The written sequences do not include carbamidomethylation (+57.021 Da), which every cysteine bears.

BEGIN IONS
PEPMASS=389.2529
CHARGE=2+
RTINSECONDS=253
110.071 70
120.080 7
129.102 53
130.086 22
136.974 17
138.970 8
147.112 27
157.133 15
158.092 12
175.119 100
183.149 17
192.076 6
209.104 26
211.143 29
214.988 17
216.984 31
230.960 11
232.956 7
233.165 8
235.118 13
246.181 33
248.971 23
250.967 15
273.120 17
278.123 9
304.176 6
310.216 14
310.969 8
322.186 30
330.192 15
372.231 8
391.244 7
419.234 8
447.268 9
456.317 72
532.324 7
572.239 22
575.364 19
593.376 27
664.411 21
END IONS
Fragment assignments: y4 at 456.32, imm H at 110.07, y1-H2O at 129.10, y2 at 246.18, b3 at 322.19, y1 at 147.11, y5 at 593.38, y1-NH3 at 130.09, y6 at 664.41, a2 at 157.13, int(HPIV) at 447.27, b5 at 532.32, b3-H2O at 304.18
Call: IAHPIVK
Probability correct: 0.99
Competing matches: none in contention
PTMs: none
Calculated monoisotopic mass: 776.4909 Da
Precursor mass error: +0.5 ppm
Bond coverage: 5 of 6
Order taken from the database: P4-I5

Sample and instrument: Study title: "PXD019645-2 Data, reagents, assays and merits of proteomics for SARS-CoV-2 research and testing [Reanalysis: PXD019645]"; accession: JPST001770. Proteins were subjected to digestion with trypsin. Spectra were acquired on Orbitrap Fusion Lumos.